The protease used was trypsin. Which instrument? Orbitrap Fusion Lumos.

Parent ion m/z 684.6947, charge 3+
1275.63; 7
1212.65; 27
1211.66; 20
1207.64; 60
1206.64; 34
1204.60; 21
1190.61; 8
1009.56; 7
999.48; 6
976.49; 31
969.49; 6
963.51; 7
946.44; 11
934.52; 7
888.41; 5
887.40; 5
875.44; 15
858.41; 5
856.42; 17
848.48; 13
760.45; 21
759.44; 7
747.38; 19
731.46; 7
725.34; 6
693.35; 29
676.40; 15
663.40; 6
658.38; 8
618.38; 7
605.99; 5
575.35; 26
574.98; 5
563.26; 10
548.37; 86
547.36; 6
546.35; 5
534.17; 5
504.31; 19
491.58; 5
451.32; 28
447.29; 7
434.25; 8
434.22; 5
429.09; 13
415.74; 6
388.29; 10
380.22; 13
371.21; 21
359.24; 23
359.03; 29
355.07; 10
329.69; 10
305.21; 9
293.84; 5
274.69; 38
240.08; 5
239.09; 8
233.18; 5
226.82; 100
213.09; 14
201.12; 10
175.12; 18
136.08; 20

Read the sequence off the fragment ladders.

The precursor is at m/z 684.6947, its charge is 3+, and its neutral mass is 2051.062 Da.

Series: y; read from: C-terminus; start: water plus a proton (19.018):
y1 175.12: +156.10 = R
y3 434.22: +259.10 = tentatively C + R, or M + Q, order unknown
y4 563.26: +129.04 = E
y6 747.38: +184.12 = tentatively A + L/I, order unknown
y7 875.44: +128.06 = Q
y8 976.49: +101.05 = T
y10 1204.60: +228.11 = tentatively D + L/I, or E + V, or M + P, order unknown
y11 1275.63: +71.03 = A
Last y ion to MH+: 776.44 = a gap that this step does not resolve

We read the b series from the N-terminus, starting from a proton (1.007):
b2 447.29: +446.28 = perhaps A + A, after taking off the terminal +304.21
b3 504.31: +57.02 = G
b4 575.35: +71.04 = A
b5 676.40: +101.05 = T
b7 848.48: +172.08 = tentatively A + T, order unknown
b8 963.51: +115.03 = perhaps D

Given the precursor mass, the b ion at 676.40 and the y ion at 1275.63 break bonds that are 101.05 apart: T
Given the precursor mass, the b ion at 963.51 and the y ion at 976.49 break bonds that are 113.08 apart: L/I

From these steps alone: [446.28]GATTA[115.03]LTQ[184.12]E[259.10]R. L = Leu or Ile.

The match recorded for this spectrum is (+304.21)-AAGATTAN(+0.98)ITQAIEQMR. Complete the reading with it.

The gap of 446.28 is (+304.21)-AA, calculated 446.281.
The gap of 115.03 is N(+0.98), calculated 115.027.
The gap of 184.12 is AI, calculated 184.121.
The gap of 259.10 is QM, calculated 259.099.
The peptide's calculated mass is 2051.064 Da.

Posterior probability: 99%
Assignments: y1 175.12 | whole tag 305.21 | y3 434.22 | b2 447.29 | b3 504.31 | y4 563.26 | b4 575.35 | b5-H2O 658.38 | b5 676.40 | y6 747.38 | b7 848.48 | y7-NH3 858.41 | y7 875.44 | b8 963.51 | y8 976.49 | y10 1204.60 | y11 1275.63